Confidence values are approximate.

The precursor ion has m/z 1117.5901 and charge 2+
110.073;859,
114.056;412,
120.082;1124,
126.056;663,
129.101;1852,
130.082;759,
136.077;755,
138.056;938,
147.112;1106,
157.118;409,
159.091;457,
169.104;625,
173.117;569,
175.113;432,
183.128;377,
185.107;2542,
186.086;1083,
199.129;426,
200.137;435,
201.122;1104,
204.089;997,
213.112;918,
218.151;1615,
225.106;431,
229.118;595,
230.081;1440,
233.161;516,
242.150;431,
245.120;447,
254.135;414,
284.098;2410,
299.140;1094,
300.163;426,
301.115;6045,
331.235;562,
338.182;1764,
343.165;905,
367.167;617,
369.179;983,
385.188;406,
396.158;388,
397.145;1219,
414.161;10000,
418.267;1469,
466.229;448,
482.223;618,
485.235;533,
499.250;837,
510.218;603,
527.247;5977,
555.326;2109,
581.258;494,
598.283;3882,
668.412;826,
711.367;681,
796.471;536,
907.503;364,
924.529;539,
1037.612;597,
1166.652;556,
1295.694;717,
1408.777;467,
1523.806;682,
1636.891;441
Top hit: (ac)-AANDLALDLEELQQLHSIAK (99%)
PTMs: acetylation on the N-terminus; Chemical formula: C97H160N26O34; Precursor mass error: +3.0 ppm; Share of listed intensity explained: 69%; Bonds covered: 18 of 19; From protein: Calcyclin-binding protein (KY290_033512, A0ABQ7U0I6); Residues: 2-21; Species: Solanum tuberosum; Measured neutral mass: 2233.166 Da; Stretches of unproven order: A2-N3
Explained peaks: y1 +K (147.11); y2 +A (218.15); y3 +I (331.24); y4 +S (418.27); y5 +H (555.33); y6 +L (668.41); y7 +Q (796.47); y8 +Q (924.53); y9 +L (1037.61); y10 +E (1166.65); y11 +E (1295.69); y12 +L (1408.78); y13 +D (1523.81); y14 +L (1636.89); b1 +(ac)-A (114.06); b3 +AN (299.14); b4 +D (414.16); b5 +L (527.25); b6 +A (598.28); b7 +L (711.37); y1-H2O (129.10); y2-H2O (200.14); y2-NH3 (201.12); y8-NH3 (907.50); b4-H2O (396.16); b5-NH3 (510.22); b6-NH3 (581.26); a5 (499.25); AN internal (186.09); DL internal (229.12); LQ internal (242.15); AND internal (301.12); LHS internal (338.18); NDL internal (343.17); immonium H (110.07)

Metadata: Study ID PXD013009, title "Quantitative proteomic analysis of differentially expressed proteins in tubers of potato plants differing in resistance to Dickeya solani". The biological source of the sample is Solanum tuberosum. Sample conditions: material: tuber tissue. Digestion of the proteins employed trypsin. The mass spectrometer was Q Exactive.